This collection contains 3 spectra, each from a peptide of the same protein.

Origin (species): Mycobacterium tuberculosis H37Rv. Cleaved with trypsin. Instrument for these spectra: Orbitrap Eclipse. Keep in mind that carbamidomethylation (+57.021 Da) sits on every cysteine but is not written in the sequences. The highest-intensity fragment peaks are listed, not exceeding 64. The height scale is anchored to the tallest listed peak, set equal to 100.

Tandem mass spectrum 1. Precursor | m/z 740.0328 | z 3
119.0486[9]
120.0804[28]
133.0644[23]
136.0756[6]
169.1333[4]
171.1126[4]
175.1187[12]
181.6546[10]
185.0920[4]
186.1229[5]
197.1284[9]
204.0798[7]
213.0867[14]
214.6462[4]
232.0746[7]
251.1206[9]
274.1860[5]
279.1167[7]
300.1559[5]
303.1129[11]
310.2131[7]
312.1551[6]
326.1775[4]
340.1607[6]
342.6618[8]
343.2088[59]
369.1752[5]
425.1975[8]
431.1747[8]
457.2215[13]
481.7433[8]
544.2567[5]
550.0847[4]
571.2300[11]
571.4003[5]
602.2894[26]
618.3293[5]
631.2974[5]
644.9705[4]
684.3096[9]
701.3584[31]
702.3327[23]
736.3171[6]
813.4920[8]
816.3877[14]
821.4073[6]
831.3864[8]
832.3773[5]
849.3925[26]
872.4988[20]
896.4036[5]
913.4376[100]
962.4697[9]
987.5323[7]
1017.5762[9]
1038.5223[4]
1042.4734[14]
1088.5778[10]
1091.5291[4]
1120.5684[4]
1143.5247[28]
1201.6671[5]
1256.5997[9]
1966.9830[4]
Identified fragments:
120.0804 → imm F
175.1187 → y1
185.0920 → PD-CO internal
204.0798 → a2
213.0867 → PD internal
232.0746 → b2
303.1129 → b3
312.1551 → PDV internal
326.1775 → y3-NH3
343.2088 → y3
369.1752 → PDVG internal
431.1747 → b5
457.2215 → y9^2+
544.2567 → b6
602.2894 → y6
631.2974 → b7
684.3096 → b8-H2O
701.3584 → y7
702.3327 → b8
816.3877 → y8
831.3864 → b9-H2O
849.3925 → b9
896.4036 → y9-NH3
913.4376 → y9
962.4697 → b10
1042.4734 → y10
1143.5247 → y11
1256.5997 → y12
Peptide matches:
1. CAAGAISAFLLTEPDVGSDPAR: 0.99

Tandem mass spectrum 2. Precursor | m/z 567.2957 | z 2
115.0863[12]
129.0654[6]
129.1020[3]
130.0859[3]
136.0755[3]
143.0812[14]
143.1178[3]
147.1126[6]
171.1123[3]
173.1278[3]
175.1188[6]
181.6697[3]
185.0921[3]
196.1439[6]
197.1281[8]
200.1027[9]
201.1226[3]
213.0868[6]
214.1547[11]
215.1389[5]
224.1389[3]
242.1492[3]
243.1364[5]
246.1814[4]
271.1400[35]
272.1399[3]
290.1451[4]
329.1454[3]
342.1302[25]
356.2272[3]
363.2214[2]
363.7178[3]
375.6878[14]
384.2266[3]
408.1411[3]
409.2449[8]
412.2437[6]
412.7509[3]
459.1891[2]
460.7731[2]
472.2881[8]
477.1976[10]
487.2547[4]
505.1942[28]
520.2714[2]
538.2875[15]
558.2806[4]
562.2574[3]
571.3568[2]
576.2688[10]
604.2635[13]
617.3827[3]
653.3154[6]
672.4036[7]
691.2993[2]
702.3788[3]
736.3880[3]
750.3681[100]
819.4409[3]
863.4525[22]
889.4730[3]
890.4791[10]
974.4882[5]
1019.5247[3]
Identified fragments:
115.0863 → a2
129.1020 → y1-H2O
130.0859 → y1-NH3
136.0755 → imm Y
143.0812 → b2
147.1126 → y1
185.0921 → PD-CO internal
200.1027 → AQ internal
213.0868 → PD internal
214.1547 → QI-CO internal
242.1492 → QI internal
246.1814 → y2
271.1400 → b3
342.1302 → PDE internal
356.2272 → a4
375.6878 → y6^2+
384.2266 → b4
408.1411 → DEY internal
409.2449 → y3
487.2547 → y8-H2O^2+
505.1942 → PDEY internal
520.2714 → y4-H2O
538.2875 → y4
604.2635 → PDEYV internal
653.3154 → y5
750.3681 → y6
863.4525 → y7
974.4882 → y8-NH3
Peptide matches:
1. AAQIPDEYVK: 0.99

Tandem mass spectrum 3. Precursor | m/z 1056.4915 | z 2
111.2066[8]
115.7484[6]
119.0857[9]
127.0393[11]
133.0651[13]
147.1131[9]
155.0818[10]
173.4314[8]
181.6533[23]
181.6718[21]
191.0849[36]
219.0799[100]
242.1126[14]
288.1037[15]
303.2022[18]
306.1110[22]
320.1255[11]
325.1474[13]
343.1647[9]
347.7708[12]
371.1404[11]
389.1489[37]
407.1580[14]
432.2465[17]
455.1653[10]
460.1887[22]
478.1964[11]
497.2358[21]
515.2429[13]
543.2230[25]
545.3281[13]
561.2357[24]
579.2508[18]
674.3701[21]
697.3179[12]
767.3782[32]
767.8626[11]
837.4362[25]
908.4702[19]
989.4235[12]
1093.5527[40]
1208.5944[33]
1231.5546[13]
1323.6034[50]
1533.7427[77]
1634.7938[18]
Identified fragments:
147.1131 → y1
155.0818 → b2-CH4SO
191.0849 → a2
219.0799 → b2
242.1126 → b3-CH4SO
288.1037 → b3-H2O
303.2022 → y3
306.1110 → b3
389.1489 → b4-H2O
407.1580 → b4
432.2465 → y4
460.1887 → b5-H2O
478.1964 → b5
515.2429 → b6-CH4SO
545.3281 → y5
561.2357 → b6-H2O
579.2508 → b6
674.3701 → y6
767.3782 → y14^2+
837.4362 → y7
908.4702 → y8
1093.5527 → y10
1208.5944 → y11
1323.6034 → y12
1533.7427 → y14
1634.7938 → y15
Peptide matches:
1. M(ox)ASTATPIDDGQAYELEGVK: 0.99

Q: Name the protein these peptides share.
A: Probable acyl-CoA dehydrogenase FadE10 (fadE10, P9WQF7).

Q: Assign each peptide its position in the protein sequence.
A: AAQIPDEYVK (79-88), CAAGAISAFLLTEPDVGSDPAR (160-181), MASTATPIDDGQAYELEGVK (182-201).

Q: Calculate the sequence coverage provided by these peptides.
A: They cover 8% of the protein, 52 of its 650 residues.